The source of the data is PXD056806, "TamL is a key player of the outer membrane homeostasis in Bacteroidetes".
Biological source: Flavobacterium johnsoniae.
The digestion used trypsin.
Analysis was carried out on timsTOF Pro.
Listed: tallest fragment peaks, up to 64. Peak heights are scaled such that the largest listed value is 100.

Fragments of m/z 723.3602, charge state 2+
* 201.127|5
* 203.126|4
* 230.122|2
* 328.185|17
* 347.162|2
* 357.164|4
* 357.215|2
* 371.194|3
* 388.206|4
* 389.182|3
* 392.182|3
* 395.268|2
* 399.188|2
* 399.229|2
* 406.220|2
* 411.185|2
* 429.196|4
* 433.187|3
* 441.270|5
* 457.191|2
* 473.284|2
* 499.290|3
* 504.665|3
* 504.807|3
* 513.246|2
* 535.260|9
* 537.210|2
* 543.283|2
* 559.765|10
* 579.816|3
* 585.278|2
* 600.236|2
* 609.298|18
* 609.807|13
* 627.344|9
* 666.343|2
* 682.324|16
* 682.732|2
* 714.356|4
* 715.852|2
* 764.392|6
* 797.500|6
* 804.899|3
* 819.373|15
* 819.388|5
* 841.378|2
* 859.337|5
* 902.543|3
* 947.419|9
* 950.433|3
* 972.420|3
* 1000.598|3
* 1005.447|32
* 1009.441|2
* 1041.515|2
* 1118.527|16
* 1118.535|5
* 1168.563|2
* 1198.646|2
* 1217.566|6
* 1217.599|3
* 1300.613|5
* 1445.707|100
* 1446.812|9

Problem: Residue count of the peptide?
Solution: It has 12 residues.

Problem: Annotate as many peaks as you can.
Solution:
mz,ion
1445.71,precursor
1005.45,y8
609.30,y10 2+
328.19,b3
1118.53,y9
682.32,y5
559.77,y9 2+
535.26,y4
627.34,b6
764.39,b7
441.27,b4
819.39,y6
201.13,a2
714.36,precursor-H2O 2+
1217.60,y10
389.18,y3-NH3
406.22,y3
1168.56,b10

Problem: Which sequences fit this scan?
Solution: DIVLGEHFEQMK
P(correct): 99%

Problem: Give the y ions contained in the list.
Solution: y3, y4, y5, y6, y8, y9 and y10.

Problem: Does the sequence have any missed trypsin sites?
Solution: No.